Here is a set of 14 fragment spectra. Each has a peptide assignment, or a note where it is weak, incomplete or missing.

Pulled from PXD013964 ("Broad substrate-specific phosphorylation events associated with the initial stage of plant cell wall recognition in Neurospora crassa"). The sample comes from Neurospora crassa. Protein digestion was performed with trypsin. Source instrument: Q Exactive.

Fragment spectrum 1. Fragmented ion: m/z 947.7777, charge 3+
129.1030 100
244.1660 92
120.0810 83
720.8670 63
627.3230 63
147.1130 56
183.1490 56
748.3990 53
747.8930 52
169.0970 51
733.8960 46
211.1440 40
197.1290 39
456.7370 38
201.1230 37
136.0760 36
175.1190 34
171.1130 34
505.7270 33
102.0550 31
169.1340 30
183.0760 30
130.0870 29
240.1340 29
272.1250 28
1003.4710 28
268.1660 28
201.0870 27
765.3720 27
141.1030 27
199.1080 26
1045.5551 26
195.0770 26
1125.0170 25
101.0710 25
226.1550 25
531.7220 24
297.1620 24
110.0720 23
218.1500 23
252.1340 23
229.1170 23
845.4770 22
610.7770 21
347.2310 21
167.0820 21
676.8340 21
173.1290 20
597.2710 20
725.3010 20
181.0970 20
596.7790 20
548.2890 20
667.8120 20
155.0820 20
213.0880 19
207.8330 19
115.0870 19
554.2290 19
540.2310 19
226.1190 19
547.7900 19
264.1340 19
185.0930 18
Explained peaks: {"102.0550": "E immonium", "129.1030": "y1-H2O+", "130.0870": "y1-NH3+", "147.1130": "y1+", "213.0880": "b2-H3PO4+", "347.2310": "y3+", "1045.5551": "y10+"}
Candidate sequences: {"[Acetyl]-S[Phospho]TPT[Phospho]PAASGTATPIVELNAEEAALSLK": "15%", "[Acetyl]-ST[Phospho]PT[Phospho]PAASGTATPIVELNAEEAALSLK": "10%", "[Acetyl]-S[Phospho]TPTPAASGTAT[Phospho]PIVELNAEEAALSLK": "5%", "[Acetyl]-ST[Phospho]PTPAASGTAT[Phospho]PIVELNAEEAALSLK": "5%"}
Precursor neutral mass: 2840.311 Da

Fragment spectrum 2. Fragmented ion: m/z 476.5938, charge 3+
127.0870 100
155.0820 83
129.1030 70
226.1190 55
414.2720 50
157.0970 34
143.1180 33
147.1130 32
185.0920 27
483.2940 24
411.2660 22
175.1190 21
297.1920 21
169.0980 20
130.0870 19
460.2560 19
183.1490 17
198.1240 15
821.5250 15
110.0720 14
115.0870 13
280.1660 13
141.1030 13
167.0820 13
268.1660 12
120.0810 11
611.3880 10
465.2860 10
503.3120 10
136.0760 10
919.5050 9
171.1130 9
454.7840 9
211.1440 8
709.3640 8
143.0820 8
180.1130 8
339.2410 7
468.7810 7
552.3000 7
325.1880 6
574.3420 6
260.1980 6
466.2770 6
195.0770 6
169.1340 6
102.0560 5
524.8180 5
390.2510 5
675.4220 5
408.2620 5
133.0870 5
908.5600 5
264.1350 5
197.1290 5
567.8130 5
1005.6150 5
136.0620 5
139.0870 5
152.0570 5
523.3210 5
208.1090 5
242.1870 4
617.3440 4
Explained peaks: {"127.0870": "a2+", "129.1030": "y1-H2O+", "130.0870": "y1-NH3+", "141.1030": "internal PA-CO", "143.1180": "internal AV-CO", "147.1130": "y1+", "155.0820": "b2+", "157.0970": "internal PS-CO", "167.0820": "internal PS-H2O", "169.0980": "internal PA", "169.1340": "internal VP-CO", "171.1130": "internal AV", "183.1490": "internal PL-CO", "185.0920": "internal PS", "197.1290": "internal VP", "198.1240": "a3+", "208.1090": "b3-H2O+", "211.1440": "internal PL", "226.1190": "b3+", "242.1870": "y2-H2O+", "260.1980": "y2+", "268.1660": "internal PAV", "297.1920": "a4+", "325.1880": "b4+", "339.2410": "internal PLK", "411.2660": "y8-H3PO4++", "414.2720": "y4+", "454.7840": "y9-H3PO4++", "460.2560": "y8++", "483.2940": "y5-H3PO4+", "503.3120": "y10-H3PO4++", "552.3000": "y10++", "611.3880": "y6-H3PO4+", "709.3640": "y6+", "821.5250": "y8-H3PO4+", "908.5600": "y9-H3PO4+", "919.5050": "y8+", "1005.6150": "y10-H3PO4+"}
Candidate sequences: {"GPAVPSPLKS[Phospho]PGLK": "99%"}
From protein: Condensin complex subunit 2 (NCU02828, Q7SCS0)
Precursor neutral mass: 1426.760 Da

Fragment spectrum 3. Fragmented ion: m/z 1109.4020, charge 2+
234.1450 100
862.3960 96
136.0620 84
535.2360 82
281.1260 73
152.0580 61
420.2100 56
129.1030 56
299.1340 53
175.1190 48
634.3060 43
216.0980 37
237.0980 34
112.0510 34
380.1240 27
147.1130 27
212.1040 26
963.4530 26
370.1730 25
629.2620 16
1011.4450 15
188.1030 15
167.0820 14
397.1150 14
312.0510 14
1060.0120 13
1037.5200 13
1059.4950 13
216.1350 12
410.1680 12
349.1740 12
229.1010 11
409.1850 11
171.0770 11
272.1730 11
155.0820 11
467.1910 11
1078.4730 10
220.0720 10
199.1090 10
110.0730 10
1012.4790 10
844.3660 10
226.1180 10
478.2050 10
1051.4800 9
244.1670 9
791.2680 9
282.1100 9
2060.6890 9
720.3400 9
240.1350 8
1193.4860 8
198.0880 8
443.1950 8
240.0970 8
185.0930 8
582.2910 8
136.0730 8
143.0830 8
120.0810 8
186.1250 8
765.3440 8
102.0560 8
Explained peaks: {"102.0560": "E immonium", "120.0810": "F immonium", "129.1030": "y1-H2O+", "147.1130": "y1+", "188.1030": "a2+", "198.0880": "b2-H2O+", "199.1090": "internal TP", "216.0980": "b2+", "216.1350": "y2-H2O+", "229.1010": "internal PM", "234.1450": "y2+", "299.1340": "b3-H3PO4+", "349.1740": "y3+", "370.1730": "b4-H3PO4+", "397.1150": "b3+", "420.2100": "y4+", "443.1950": "internal PMVD", "535.2360": "y5+", "629.2620": "internal PMVDAD", "634.3060": "y6+", "765.3440": "y7+", "862.3960": "y8+", "963.4530": "y9+", "1078.4730": "y10+", "1193.4860": "y11+"}
Candidate sequences: {"NTT[Phospho]AGS[Phospho]EGFDDTPMVDADSK": "95%"}
From protein: TATA-binding protein-associated factor mot1 (crf8-1, U9W3M5)
Precursor neutral mass: 2216.789 Da

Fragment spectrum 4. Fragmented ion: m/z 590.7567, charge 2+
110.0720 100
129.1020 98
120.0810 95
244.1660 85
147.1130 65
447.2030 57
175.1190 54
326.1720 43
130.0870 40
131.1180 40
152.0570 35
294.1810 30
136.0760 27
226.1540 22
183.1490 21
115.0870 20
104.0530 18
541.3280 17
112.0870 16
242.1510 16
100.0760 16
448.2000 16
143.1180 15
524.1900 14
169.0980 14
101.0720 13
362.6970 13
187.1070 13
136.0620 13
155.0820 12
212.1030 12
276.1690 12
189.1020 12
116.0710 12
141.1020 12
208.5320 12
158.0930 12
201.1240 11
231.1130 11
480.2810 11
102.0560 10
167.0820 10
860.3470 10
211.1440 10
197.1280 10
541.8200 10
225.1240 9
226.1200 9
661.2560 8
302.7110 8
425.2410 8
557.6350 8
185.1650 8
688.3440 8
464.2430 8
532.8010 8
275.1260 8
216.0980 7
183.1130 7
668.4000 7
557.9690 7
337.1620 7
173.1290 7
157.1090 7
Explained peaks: {"101.0720": "Q immonium", "120.0810": "F immonium", "129.1020": "y1-H2O+", "130.0870": "y1-NH3+", "147.1130": "y1+", "231.1130": "a2+", "276.1690": "y2-H2O+", "294.1810": "y2+", "480.2810": "y4+"}
Candidate sequences: {"[Gln->pyro-Glu]-QFS[Phospho]FQSVFK": "85%", "[Gln->pyro-Glu]-QFSFQS[Phospho]VFK": "5%"}
From protein: DUF803 domain membrane protein (NCU04457, Q7RYF0)
Precursor neutral mass: 1179.499 Da

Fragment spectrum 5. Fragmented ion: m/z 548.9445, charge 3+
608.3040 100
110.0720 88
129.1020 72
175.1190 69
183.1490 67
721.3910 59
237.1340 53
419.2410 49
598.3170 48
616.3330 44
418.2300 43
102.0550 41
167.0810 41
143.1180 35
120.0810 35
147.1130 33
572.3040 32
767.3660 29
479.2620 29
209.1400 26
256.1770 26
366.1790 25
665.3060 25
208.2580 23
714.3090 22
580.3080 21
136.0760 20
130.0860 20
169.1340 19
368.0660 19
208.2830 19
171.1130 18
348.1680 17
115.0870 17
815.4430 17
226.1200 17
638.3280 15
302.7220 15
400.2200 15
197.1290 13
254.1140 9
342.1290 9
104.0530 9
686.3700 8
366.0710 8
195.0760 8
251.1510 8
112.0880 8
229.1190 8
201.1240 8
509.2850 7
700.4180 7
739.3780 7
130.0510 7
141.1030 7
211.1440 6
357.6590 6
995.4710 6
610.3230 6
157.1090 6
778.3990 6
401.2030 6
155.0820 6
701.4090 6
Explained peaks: {"102.0550": "E immonium", "110.0720": "H immonium", "129.1020": "y1-H2O+", "130.0860": "y1-NH3+", "147.1130": "y1+", "209.1400": "a2+", "237.1340": "b2+", "348.1680": "b3-H2O+", "357.6590": "y6++", "366.1790": "b3+", "418.2300": "y4-H3PO4+", "479.2620": "b4+", "580.3080": "a5+", "608.3040": "b5+", "616.3330": "y6-H3PO4+", "714.3090": "y6+", "721.3910": "b6+"}
Candidate sequences: {"HVEIEIPIPTS[Phospho]TTK": "45%", "HVEIEIPIPTST[Phospho]TK": "30%", "HVEIEIPIPTSTT[Phospho]K": "20%"}
From protein: U3 snoRNA associated (NCU07551, Q7S2Z8)
Precursor neutral mass: 1643.812 Da

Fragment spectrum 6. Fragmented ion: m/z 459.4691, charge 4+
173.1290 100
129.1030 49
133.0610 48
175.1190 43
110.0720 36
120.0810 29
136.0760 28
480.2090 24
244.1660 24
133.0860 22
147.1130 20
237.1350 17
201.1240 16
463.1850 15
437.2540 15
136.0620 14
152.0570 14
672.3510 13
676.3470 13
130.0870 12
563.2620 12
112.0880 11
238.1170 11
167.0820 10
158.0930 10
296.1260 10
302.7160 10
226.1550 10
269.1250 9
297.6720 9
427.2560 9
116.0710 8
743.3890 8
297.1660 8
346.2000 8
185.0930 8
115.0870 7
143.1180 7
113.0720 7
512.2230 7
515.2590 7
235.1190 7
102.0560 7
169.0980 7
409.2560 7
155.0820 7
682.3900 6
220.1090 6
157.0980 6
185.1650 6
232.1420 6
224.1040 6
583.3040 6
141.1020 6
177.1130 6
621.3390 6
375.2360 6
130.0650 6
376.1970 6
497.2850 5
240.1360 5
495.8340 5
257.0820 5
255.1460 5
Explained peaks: {"112.0880": "R-NH3 immonium", "158.0930": "y1-NH3+", "175.1190": "y1+", "232.1420": "y2+", "376.1970": "y4+", "512.2230": "b5-H3PO4+", "672.3510": "y7+", "743.3890": "y8+"}
Candidate sequences: {"RNS[Phospho]DGVAPSKAPAQGSGR": "70%", "RNSDGVAPS[Phospho]KAPAQGSGR": "15%"}
From protein: Hyaluronan/mRNA-binding protein domain-containing protein (NCU00225, Q7RZY6)
Precursor neutral mass: 1833.847 Da

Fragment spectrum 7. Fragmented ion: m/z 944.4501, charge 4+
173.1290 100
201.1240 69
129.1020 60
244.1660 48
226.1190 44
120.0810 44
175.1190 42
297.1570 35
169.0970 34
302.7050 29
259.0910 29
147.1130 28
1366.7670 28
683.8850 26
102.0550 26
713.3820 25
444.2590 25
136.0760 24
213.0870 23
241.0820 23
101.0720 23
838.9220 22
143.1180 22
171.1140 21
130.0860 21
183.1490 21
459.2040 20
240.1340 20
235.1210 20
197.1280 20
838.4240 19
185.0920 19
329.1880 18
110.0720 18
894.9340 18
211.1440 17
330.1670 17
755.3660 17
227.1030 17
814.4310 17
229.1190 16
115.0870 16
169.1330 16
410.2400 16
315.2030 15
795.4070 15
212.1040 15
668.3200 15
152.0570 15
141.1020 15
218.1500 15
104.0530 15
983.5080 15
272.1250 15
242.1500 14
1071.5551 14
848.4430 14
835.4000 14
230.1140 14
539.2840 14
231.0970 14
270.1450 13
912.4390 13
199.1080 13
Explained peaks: {"101.0720": "Q immonium", "102.0550": "E immonium", "129.1020": "y1-H2O+", "130.0860": "y1-NH3+", "147.1130": "y1+", "173.1290": "a2+", "201.1240": "b2+", "242.1500": "internal AAV", "244.1660": "y2+", "270.1450": "internal TPA", "297.1570": "internal PQA", "315.2030": "y3+", "330.1670": "b3+", "410.2400": "internal PQAL", "459.2040": "b4+", "539.2840": "internal PQALE", "683.8850": "y13++", "713.3820": "y7+", "755.3660": "b7+", "814.4310": "y8+", "848.4430": "y16++", "1071.5551": "y10+", "1366.7670": "y13+"}
Candidate sequences: {"TVEEPQALEET[Phospho]AAVETSDVEEAPVVEKTPATEAPK": "35%", "TVEEPQALEETAAVETS[Phospho]DVEEAPVVEKTPATEAPK": "30%", "TVEEPQALEETAAVET[Phospho]SDVEEAPVVEKTPATEAPK": "20%"}
From protein: Uncharacterized protein (NCU01283, V5IMD1)
Precursor neutral mass: 3773.771 Da

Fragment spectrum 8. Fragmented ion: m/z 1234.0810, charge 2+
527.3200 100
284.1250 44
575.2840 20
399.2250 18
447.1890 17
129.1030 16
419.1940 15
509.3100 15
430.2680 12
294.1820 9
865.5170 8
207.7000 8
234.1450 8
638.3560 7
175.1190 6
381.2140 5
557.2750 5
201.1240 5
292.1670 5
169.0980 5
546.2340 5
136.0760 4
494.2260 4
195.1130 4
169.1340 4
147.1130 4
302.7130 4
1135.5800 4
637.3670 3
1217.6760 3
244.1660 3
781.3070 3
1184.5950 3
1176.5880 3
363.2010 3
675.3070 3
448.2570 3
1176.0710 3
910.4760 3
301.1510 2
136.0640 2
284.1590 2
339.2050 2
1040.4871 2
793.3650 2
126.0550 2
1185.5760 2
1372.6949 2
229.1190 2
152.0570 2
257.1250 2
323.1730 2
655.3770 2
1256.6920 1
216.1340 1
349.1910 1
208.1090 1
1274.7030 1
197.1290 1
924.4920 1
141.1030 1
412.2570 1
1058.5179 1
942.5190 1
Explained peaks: {"129.1030": "y1-H2O+", "136.0760": "Y immonium", "141.1030": "internal PA-CO", "147.1130": "y1+", "169.0980": "internal PA", "169.1340": "internal VP-CO", "195.1130": "internal PP", "197.1290": "internal VP", "201.1240": "a2+", "216.1340": "y2-H2O+", "229.1190": "b2+", "234.1450": "y2+", "284.1250": "internal PAD", "284.1590": "internal PVS", "292.1670": "internal YK", "294.1820": "internal PPV", "323.1730": "internal QPP", "339.2050": "internal PIQ", "381.2140": "internal PPVS", "412.2570": "y4-H2O+", "430.2680": "y4+", "447.1890": "internal PADY", "494.2260": "b5-H2O+", "509.3100": "y5-H2O+", "527.3200": "y5+", "575.2840": "internal PADYK", "637.3670": "y6-H2O+", "638.3560": "y6-NH3+", "655.3770": "y6+", "675.3070": "b6+", "865.5170": "y8+", "1372.6949": "y13-H3PO4+"}
Candidate sequences: {"EVPADYKPPTAVS[Phospho]S[Phospho]PIQPPVSK": "45%", "EVPADYKPPT[Phospho]AVSS[Phospho]PIQPPVSK": "25%", "EVPADYKPPT[Phospho]AVS[Phospho]SPIQPPVSK": "15%"}
From protein: Coronin (crn, Q7RXM4)
Precursor neutral mass: 2466.147 Da

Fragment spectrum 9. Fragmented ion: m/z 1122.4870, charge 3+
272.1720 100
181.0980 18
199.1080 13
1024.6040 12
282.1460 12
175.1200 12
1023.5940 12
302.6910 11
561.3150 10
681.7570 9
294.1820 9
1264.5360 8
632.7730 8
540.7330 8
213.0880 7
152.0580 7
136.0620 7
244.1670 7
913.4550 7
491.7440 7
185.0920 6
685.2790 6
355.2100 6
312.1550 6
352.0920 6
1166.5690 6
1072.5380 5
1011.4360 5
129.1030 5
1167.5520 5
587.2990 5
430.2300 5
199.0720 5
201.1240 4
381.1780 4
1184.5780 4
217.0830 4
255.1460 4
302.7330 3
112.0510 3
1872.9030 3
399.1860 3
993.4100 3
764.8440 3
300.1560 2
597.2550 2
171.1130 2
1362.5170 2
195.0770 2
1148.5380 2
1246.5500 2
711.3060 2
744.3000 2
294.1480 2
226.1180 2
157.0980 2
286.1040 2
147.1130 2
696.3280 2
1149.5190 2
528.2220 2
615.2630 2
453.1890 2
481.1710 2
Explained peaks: {"157.0980": "internal PS-CO", "171.1130": "internal TP-CO", "175.1200": "y1+", "181.0980": "internal TP-H2O", "185.0920": "internal PS", "199.0720": "internal SE-H2O", "199.1080": "internal TP", "201.1240": "internal TV", "213.0880": "b2-H2O+", "217.0830": "internal SE", "255.1460": "y2-NH3+", "272.1720": "y2+", "282.1460": "internal TPT-H2O", "294.1480": "y5-H3PO4++", "300.1560": "internal TPT", "312.1550": "b3-H2O+", "352.0920": "internal PSS[Phospho]", "355.2100": "y3-H3PO4+", "399.1860": "b4-H2O+", "453.1890": "y3+", "528.2220": "b5-H2O+", "540.7330": "y9-H3PO4++", "587.2990": "y5-H3PO4+", "615.2630": "b6-H2O+", "632.7730": "y11-H3PO4++", "681.7570": "y11++", "685.2790": "y5+", "913.4550": "y8-H3PO4+", "993.4100": "y8-H2O+", "1011.4360": "y8+", "1264.5360": "y11-H3PO4+", "1362.5170": "y11+"}
Candidate sequences: {"ETVSESVDQTSNNTVTPTIPSS[Phospho]PTQTMT[Phospho]PR": "55%"}
Precursor neutral mass: 3364.439 Da

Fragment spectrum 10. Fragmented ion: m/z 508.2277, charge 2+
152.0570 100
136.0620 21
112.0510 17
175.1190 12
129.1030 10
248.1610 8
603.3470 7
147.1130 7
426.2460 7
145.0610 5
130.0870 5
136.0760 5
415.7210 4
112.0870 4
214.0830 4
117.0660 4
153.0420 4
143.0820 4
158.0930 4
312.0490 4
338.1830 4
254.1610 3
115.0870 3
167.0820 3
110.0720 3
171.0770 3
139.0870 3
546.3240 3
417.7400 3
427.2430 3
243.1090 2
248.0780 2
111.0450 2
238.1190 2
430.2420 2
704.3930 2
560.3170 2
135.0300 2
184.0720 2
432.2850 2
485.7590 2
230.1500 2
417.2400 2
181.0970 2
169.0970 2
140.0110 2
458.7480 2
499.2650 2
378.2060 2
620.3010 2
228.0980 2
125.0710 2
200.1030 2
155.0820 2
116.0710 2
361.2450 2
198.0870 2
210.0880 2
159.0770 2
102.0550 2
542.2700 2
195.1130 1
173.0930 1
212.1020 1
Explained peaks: {"117.0660": "a2+", "129.1030": "y1-H2O+", "130.0870": "y1-NH3+", "145.0610": "b2+", "147.1130": "y1+", "214.0830": "b3-H3PO4+", "230.1500": "y2-H2O+", "248.1610": "y2+", "361.2450": "y3+", "415.7210": "y9-H3PO4++", "432.2850": "y4+", "546.3240": "y5+", "603.3470": "y6+", "704.3930": "y7+"}
Candidate sequences: {"SGS[Phospho]TGNALTK": "98%"}
From protein: TeaA receptor TeaR (NCU03667, Q1K815)
Precursor neutral mass: 1014.441 Da

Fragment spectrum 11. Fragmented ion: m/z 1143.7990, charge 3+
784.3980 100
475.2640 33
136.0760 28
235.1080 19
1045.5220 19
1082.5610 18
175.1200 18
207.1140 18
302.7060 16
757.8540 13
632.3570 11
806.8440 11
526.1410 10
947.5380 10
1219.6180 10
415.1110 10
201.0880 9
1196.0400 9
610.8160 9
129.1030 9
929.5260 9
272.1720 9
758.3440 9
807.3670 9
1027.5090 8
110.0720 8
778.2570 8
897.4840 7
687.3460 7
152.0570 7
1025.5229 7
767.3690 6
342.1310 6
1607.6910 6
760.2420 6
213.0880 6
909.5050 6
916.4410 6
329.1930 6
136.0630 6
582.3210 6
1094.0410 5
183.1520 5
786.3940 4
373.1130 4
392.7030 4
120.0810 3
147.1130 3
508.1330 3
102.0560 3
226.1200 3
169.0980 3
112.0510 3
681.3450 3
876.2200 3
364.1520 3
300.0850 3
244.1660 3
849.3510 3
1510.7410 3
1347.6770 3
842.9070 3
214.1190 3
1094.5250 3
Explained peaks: {"102.0560": "E immonium", "110.0720": "H immonium", "136.0760": "Y immonium", "175.1200": "y1+", "201.0880": "internal AE", "207.1140": "a2+", "213.0880": "internal PD", "214.1190": "internal AAA", "235.1080": "b2+", "342.1310": "internal PDE", "364.1520": "b3+", "392.7030": "y8++", "475.2640": "y5+", "687.3460": "y7+", "767.3690": "y8-NH3+", "778.2570": "b7-H3PO4+", "784.3980": "y8+", "876.2200": "b7+", "897.4840": "y9+", "1025.5229": "y11+", "1082.5610": "y12+", "1196.0400": "y23++", "1219.6180": "y13+", "1347.6770": "y14+", "1510.7410": "y15+"}
Candidate sequences: {"YAEDS[Phospho]DDYPDESTTSYYQHGGAIPPDSAAAR": "75%", "YAEDSDDY[Phospho]PDESTTSYYQHGGAIPPDSAAAR": "5%"}
From protein: Phospholipid-transporting ATPase (NCU00352, Q7RZL3)
Precursor neutral mass: 3428.375 Da

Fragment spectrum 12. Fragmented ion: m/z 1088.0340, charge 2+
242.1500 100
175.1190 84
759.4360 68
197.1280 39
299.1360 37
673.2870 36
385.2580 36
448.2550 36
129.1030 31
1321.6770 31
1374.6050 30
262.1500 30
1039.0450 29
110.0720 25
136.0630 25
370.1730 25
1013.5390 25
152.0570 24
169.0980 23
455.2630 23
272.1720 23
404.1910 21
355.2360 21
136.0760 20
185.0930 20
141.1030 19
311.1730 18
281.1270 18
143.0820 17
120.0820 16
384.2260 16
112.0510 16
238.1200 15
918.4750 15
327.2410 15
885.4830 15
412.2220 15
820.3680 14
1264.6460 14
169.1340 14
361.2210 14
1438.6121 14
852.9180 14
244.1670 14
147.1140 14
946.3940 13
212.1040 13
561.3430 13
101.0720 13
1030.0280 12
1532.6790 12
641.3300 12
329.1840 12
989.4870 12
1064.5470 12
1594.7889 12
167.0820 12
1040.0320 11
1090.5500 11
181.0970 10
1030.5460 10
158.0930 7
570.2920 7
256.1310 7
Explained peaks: {"101.0720": "Q immonium", "110.0720": "H immonium", "143.0820": "b2+", "158.0930": "y1-NH3+", "175.1190": "y1+", "242.1500": "b3+", "262.1500": "y2+", "311.1730": "internal LQS-H2O", "327.2410": "a4+", "329.1840": "internal LQS", "355.2360": "b4+", "361.2210": "y3+", "448.2550": "y4+", "561.3430": "y5+", "673.2870": "y14-NH3++", "759.4360": "y7+", "885.4830": "y9-H3PO4+", "918.4750": "y20-H3PO4++", "1013.5390": "y11-H3PO4+", "1039.0450": "precursor-H3PO4++", "1064.5470": "b12+", "1264.6460": "y14-H3PO4+", "1321.6770": "y15-H3PO4+", "1594.7889": "y18-H3PO4+"}
Candidate sequences: {"AAVLQSSVGGGHGAGS[Phospho]PTLSVSR": "99%"}
From protein: Fungal specific transcription factor (vad-5, Q1K8X7)
Precursor neutral mass: 2174.053 Da

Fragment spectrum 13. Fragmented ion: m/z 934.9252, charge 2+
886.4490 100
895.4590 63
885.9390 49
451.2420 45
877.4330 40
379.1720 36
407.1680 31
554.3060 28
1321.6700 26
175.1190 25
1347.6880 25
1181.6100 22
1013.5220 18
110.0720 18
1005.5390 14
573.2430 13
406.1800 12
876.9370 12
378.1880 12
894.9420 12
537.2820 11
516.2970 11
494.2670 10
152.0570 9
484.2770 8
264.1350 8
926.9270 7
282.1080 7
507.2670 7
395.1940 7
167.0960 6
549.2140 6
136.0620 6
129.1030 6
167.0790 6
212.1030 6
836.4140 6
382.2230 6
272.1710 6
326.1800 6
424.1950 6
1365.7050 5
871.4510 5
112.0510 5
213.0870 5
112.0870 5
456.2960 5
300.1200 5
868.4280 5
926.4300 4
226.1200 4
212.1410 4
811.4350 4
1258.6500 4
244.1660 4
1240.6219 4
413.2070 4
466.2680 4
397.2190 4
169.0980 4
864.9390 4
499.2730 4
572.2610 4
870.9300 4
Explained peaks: {"110.0720": "H immonium", "112.0870": "R-NH3 immonium", "175.1190": "y1+", "212.1030": "b2-H2O+", "213.0870": "b2-NH3+", "406.1800": "b4-H2O+", "407.1680": "b4-NH3+", "424.1950": "b4+", "499.2730": "y4-NH3+", "507.2670": "y9++", "516.2970": "y4+", "885.9390": "precursor-H3PO4++", "1013.5220": "y9+", "1181.6100": "y11+", "1347.6880": "y13-H3PO4+"}
Candidate sequences: {"QTGHPS[Phospho]PAPSNAQPMIR": "90%"}
From protein: General negative regulator of transcription subunit 4 (NCU04073, Q7RZE6)
Precursor neutral mass: 1867.836 Da

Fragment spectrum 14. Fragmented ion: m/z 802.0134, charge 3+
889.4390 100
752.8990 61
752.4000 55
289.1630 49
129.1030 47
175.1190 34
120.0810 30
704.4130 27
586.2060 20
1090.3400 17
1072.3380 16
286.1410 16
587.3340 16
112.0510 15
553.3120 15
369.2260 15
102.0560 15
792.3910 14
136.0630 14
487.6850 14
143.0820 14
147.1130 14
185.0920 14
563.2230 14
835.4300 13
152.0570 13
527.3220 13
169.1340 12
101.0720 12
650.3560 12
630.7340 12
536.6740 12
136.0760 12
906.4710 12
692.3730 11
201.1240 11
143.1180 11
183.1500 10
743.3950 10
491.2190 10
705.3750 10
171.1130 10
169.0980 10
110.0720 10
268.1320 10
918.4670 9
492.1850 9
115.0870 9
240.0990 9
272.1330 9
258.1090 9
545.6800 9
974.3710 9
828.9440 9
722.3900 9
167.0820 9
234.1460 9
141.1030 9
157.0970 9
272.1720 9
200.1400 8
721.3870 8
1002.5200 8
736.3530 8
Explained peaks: {"101.0720": "Q immonium", "110.0720": "H immonium", "175.1190": "y1+", "268.1320": "internal PST-H2O", "272.1330": "y2-NH3+", "286.1410": "internal PST", "289.1630": "y2+", "491.2190": "y4+", "492.1850": "b4+", "536.6740": "b10-H2O++", "545.6800": "b10++", "563.2230": "b5+", "586.2060": "b11-H2O++", "630.7340": "b12++", "792.3910": "y7+", "889.4390": "y8+", "1002.5200": "y9+", "1072.3380": "b10-H2O+", "1090.3400": "b10+"}
Candidate sequences: {"[Gln->pyro-Glu]-QHQDAS[Phospho]GSDTVAAALPSTLSDNR": "45%", "[Gln->pyro-Glu]-QHQDASGS[Phospho]DTVAAALPSTLSDNR": "40%"}
From protein: Cell division control protein 3 (NCU08297, V5IMG4)
Precursor neutral mass: 2403.018 Da